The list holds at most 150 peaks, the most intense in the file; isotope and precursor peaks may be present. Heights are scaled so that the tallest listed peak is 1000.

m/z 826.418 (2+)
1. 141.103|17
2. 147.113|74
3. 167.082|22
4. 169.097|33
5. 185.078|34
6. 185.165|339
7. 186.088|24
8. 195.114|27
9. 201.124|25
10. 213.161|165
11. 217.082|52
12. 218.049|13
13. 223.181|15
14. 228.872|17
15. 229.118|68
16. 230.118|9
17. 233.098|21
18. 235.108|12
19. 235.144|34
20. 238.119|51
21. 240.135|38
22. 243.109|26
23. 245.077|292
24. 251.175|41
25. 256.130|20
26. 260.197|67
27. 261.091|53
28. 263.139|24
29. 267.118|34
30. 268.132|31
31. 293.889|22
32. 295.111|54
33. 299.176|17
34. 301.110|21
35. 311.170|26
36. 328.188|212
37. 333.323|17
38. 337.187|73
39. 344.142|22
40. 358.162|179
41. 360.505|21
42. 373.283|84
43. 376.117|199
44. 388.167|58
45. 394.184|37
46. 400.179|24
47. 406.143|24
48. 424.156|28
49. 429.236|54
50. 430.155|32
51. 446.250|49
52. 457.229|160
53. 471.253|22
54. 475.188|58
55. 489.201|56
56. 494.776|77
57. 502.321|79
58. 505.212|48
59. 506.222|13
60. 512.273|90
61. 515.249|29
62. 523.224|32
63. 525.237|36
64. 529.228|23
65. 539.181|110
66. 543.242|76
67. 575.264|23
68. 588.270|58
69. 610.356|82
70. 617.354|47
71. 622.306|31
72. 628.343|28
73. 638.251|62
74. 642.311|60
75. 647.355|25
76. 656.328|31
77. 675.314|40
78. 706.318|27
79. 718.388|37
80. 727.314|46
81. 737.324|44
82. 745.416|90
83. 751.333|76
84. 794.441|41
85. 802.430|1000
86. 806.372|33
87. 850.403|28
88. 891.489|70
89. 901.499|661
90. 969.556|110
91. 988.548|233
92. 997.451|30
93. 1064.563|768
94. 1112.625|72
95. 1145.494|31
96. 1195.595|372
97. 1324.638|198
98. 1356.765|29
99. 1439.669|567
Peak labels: 147.11 y1, 185.17 a2, 186.09 internal GQ, 201.12 internal LD-CO, 213.16 b2, 217.08 internal DE-CO, 229.12 internal LD, 235.14 internal YV-CO, 245.08 internal DE, 260.20 y2, 261.09 internal EM, 263.14 internal YV, 267.12 internal MY-CO, 295.11 internal MY, 328.19 b3, 358.16 internal LDE, 373.28 y3, 376.12 internal DEM, 406.14 internal EMY-H2O, 424.16 internal EMY, 429.24 a4, 430.16 internal GQDE, 457.23 b4, 489.20 internal LDEM, 502.32 y4, 523.22 internal EMYV, 539.18 internal DEMY, 588.27 b5, 617.35 y5, 745.42 y6, 751.33 b6, 802.43 y7, 850.40 b7, 901.50 y8, 1064.56 y9, 1195.60 y10, 1324.64 y11, 1439.67 y12
Match: VLDEMYVGQDELIK
Match probability: 99%
Other possibilities: n/a
Modified residues: none | Chemical formula: C73H118N16O25S | Share of listed intensity explained: 72% | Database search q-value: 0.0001 | Order not fixed by the main ion series: V1-L2

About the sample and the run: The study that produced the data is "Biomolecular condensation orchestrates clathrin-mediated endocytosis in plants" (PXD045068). The sample analysed here came from Arabidopsis thaliana. Conditions of this sample: strain: PSB-D; material: cell suspension culture. The digest was prepared with trypsin. The mass spectrometer was Q Exactive.